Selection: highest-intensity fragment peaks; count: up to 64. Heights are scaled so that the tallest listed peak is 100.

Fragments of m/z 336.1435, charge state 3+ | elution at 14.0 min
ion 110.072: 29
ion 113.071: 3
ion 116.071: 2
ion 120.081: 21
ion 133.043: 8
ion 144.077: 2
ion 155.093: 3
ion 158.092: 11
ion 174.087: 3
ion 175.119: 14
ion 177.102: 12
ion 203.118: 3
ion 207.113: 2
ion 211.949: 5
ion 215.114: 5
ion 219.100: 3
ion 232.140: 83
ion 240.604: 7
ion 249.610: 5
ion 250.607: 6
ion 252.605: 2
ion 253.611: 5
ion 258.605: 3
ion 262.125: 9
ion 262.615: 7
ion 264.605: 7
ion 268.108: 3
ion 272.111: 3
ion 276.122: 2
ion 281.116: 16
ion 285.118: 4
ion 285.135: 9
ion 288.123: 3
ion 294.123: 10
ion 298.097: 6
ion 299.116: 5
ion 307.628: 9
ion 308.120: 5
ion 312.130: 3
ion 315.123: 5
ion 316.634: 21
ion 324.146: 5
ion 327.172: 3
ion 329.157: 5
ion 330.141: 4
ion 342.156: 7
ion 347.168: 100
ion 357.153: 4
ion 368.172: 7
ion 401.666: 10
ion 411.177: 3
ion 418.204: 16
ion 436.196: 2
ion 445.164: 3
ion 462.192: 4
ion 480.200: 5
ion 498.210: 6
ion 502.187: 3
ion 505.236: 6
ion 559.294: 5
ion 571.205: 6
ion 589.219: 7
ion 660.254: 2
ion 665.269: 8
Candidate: GFHC[Carbamidomethyl]SADGR
Conf.: 99%
PTMs: carbamidomethylation on C4
Monoisotopic mass: 1005.4087 Da
Explained intensity: 65%
Backbone bonds with an ion: 7 of 8
From protein: Progranulin (GRN, P28799)
Location: 102-110
Neutral mass: 1005.409 Da
Order not shown by the fragments: G1-F2
Identified fragments:
110.072	imm H
120.081	imm F
133.043	imm C(cam)
158.092	y1-NH3
174.087	y3^2
175.119	y1
177.102	a2
215.114	y2-NH3
232.140	y2
285.135	internal FH
298.097	internal HC[Carbamidomethyl]
324.146	b3-H2O
329.157	y3-H2O
330.141	prec-H2O^3
342.156	b3
347.168	y3
401.666	y7^2
418.204	y4
445.164	internal FHC[Carbamidomethyl]
502.187	b4
505.236	y5
571.205	b5-H2O
589.219	b5
660.254	b6
665.269	y6

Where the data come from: The sample was prepared from Homo sapiens. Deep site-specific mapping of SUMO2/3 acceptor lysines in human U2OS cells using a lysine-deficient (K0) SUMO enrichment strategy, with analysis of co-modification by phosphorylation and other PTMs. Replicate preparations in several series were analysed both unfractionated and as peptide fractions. Conditions of this sample: strain: U2OS; material: cells; method: Q Exactive HF; fraction: F1. The protein sample was treated with trypsin for digestion. Precursor fragmentation: HCD.